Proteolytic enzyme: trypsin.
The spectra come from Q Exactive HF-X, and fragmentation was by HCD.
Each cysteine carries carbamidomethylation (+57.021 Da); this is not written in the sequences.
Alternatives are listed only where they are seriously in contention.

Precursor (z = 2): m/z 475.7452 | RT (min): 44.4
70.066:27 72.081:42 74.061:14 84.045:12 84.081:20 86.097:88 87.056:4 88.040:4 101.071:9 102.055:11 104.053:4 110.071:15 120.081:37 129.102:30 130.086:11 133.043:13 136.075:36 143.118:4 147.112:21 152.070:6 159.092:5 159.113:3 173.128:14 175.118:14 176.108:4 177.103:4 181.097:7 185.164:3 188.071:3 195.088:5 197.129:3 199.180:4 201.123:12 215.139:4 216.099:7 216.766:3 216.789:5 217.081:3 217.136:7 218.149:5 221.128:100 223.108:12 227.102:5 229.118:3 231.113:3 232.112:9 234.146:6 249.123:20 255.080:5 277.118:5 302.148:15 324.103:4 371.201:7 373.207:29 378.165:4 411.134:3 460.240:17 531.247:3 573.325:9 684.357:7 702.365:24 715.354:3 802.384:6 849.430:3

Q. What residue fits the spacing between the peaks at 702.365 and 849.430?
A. Gap: 147.065 | Match: phenylalanine (F) | Residue mass: 147.068

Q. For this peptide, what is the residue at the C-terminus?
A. Lysine [K].

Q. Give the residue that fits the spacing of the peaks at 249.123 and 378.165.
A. The residue matching the gap of 129.042 is glutamate (E), residue mass 129.043.

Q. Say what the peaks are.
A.
y(1)+: 147.112
y(3)+: 373.207
y(4)+: 460.240
y(5)+: 573.325
y(6)+: 702.365
y(7)+: 849.430
b(2)+: 249.123
b(3)+: 378.165
y(1)-H2O+: 129.102
y(1)-NH3+: 130.086
y(6)-H2O+: 684.357
b(2)-H2O+: 231.113
a(1)+: 74.061
a(2)+: 221.128
int(IS-CO): 173.128
int(IS): 201.123
int(PE): 227.102
int(FE): 277.118
immonium P: 70.066
immonium E-H2O: 84.045
immonium K-NH3: 84.081
immonium L/I: 86.097
immonium E: 102.055
immonium F: 120.081

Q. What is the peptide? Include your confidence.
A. TFEISPEK 99%

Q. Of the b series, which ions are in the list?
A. b2 and b3.

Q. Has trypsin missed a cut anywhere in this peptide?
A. Zero missed sites.

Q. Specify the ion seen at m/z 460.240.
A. The signal at m/z 460.240 corresponds to y(4)+, namely the last 4 residues (SPEK), charge 1+.

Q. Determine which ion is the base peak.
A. Ion a(2)+ is the peak at m/z 221.128: the first 2 residues (TF), charge 1+, minus CO.